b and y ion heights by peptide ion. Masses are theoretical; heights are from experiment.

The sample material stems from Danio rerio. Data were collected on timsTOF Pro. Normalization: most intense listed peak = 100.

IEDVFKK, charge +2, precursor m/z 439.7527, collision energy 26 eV
275.208 16 y(2)
358.161 25 b(3)
422.276 46 y(3)
457.229 15 b(4)
521.345 45 y(4)
636.372 100 y(5)
765.414 74 y(6)

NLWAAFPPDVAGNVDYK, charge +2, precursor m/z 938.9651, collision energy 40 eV
228.134 80 b(2)
310.176 15 y(2)
414.214 100 b(3)
485.251 54 b(4)
524.271 19 y(4)
556.288 21 b(5)
638.314 10 y(5)
695.336 18 y(6)
703.356 65 b(6)
766.373 21 y(7)
800.409 15 b(7)
865.441 24 y(8)
980.468 26 y(9)
1012.489 32 b(9)
1077.521 14 y(10)
1174.574 76 y(11)
1182.594 8 b(11)
1321.642 10 y(12)
1392.679 22 y(13)
1463.717 8 y(14)

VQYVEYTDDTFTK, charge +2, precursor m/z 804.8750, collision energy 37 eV
228.134 74 b(2)
391.198 100 b(3)
395.229 54 y(3)
490.266 45 b(4)
496.277 18 y(4)
611.304 47 y(5)
619.309 47 b(5)
726.330 77 y(6)
782.372 24 b(6)
827.378 86 y(7)
990.441 62 y(8)
1119.484 16 y(9)
1218.552 34 y(10)
1381.616 27 y(11)

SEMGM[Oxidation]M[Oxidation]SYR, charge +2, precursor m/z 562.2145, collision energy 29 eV
217.082 20 b(2)
338.182 51 y(2)
348.122 76 b(3)
405.144 96 b(4)
425.214 100 y(3)
552.179 96 b(5)
572.250 76 y(4)
719.285 67 y(5)
776.307 98 y(6)
907.347 58 y(7)

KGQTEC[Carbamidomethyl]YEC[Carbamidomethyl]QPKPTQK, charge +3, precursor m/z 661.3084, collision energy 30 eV
275.171 35 y(2)
314.182 25 b(3)
349.713 58 y(6)++
352.655 51 b(6)++
376.219 48 y(3)
415.230 69 b(4)
434.187 24 b(7)++
473.272 100 y(4)
493.758 34 y(8)++
498.708 85 b(8)++
544.273 44 b(5)
558.279 48 y(9)++
578.724 46 b(9)++
601.367 24 y(5)
639.811 40 y(10)++
698.420 65 y(6)
704.303 48 b(6)
719.826 7 y(11)++
755.327 26 b(12)++
784.348 23 y(12)++
803.853 18 b(13)++
826.478 15 y(7)
834.871 39 y(13)++
854.377 39 b(14)++
867.367 44 b(7)
898.901 21 y(14)++
918.406 35 b(15)++
927.411 29 y(15)++
986.509 17 y(8)
996.409 44 b(8)
1156.440 7 b(9)
1278.615 25 y(10)
1284.498 21 b(10)

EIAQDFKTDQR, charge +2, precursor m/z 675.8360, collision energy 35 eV
243.134 12 b(2)
303.178 60 y(2)
314.171 19 b(3)
418.204 33 y(3)
442.230 24 b(4)
519.252 61 y(4)
557.257 35 b(5)
647.347 91 y(5)
704.325 8 b(6)
794.416 100 y(6)
832.420 20 b(7)
909.442 28 y(7)
933.468 4 b(8)
1037.501 55 y(8)
1048.495 20 b(9)
1108.538 11 y(9)

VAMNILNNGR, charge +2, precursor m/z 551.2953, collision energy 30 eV
346.183 65 y(3)
416.196 83 b(4)
460.226 40 y(4)
529.280 33 b(5)
573.310 38 y(5)
686.394 81 y(6)
800.437 73 y(7)
931.478 100 y(8)
1002.515 32 y(9)

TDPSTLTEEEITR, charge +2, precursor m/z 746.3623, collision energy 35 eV
276.167 79 y(2)
314.135 46 b(3)
389.251 62 y(3)
401.167 52 b(4)
502.214 20 b(5)
518.293 52 y(4)
615.298 73 b(6)
647.336 60 y(5)
716.346 63 b(7)
776.378 65 y(6)
845.389 28 b(8)
877.426 100 y(7)
990.510 52 y(8)
1091.558 33 y(9)
1103.474 23 b(10)
1178.590 17 y(10)
1275.643 25 y(11)

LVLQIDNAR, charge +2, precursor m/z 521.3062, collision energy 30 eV
213.160 7 b(2)
246.156 12 y(2)
326.244 12 b(3)
360.199 28 y(3)
454.302 5 b(4)
475.226 20 y(4)
588.310 93 y(5)
716.369 28 y(6)
829.453 100 y(7)
928.521 9 y(8)

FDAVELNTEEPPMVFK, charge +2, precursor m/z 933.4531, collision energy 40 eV
263.103 59 b(2)
294.181 63 y(2)
334.140 88 b(3)
393.250 60 y(3)
433.208 43 b(4)
524.290 44 y(4)
562.251 44 b(5)
621.343 19 y(5)
675.335 31 b(6)
718.396 100 y(6)
789.378 19 b(7)
847.438 30 y(7)
890.425 42 b(8)
976.481 32 y(8)
1077.529 27 y(9)
1148.511 83 b(10)
1191.571 19 y(10)
1245.563 22 b(11)
1304.656 18 y(11)
1433.698 10 y(12)

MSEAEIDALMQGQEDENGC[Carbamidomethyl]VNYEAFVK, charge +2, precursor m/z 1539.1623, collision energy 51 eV
393.250 51 y(3)
464.287 100 y(4)
548.202 85 b(5)
593.329 85 y(5)
661.286 77 b(6)
756.393 98 y(6)
847.350 72 b(8)
870.436 62 y(7)
1091.475 23 b(10)
1533.656 55 b(14)

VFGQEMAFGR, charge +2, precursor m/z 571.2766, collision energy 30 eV
232.140 3 y(2)
247.144 16 b(2)
304.166 8 b(3)
379.209 14 y(3)
432.224 4 b(4)
450.246 19 y(4)
561.267 5 b(5)
581.286 100 y(5)
692.307 12 b(6)
710.329 7 y(6)
763.344 2 b(7)
838.388 12 y(7)
895.409 63 y(8)
910.413 5 b(8)
967.434 3 b(9)
1042.478 29 y(9)

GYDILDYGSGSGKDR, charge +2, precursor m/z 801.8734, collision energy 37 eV
290.146 19 y(2)
336.119 34 b(3)
418.241 5 y(3)
449.203 100 b(4)
475.262 29 y(4)
562.287 24 b(5)
562.294 12 y(5)
619.316 35 y(6)
677.314 35 b(6)
706.348 32 y(7)
763.369 79 y(8)
840.377 5 b(7)
897.399 10 b(8)
926.433 34 y(9)
984.431 12 b(9)
1041.452 26 b(10)
1041.460 39 y(10)
1154.544 21 y(11)
1267.628 6 y(12)
1382.655 19 y(13)

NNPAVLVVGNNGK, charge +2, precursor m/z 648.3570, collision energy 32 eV
318.177 24 y(3)
326.146 11 b(3)
397.183 47 b(4)
432.220 22 y(4)
489.242 91 y(5)
496.251 48 b(5)
588.310 51 y(6)
609.336 29 b(6)
687.378 74 y(7)
708.404 18 b(7)
800.462 100 y(8)
807.472 6 b(8)
899.531 38 y(9)
970.568 21 y(10)
1067.621 21 y(11)
1181.664 12 y(12)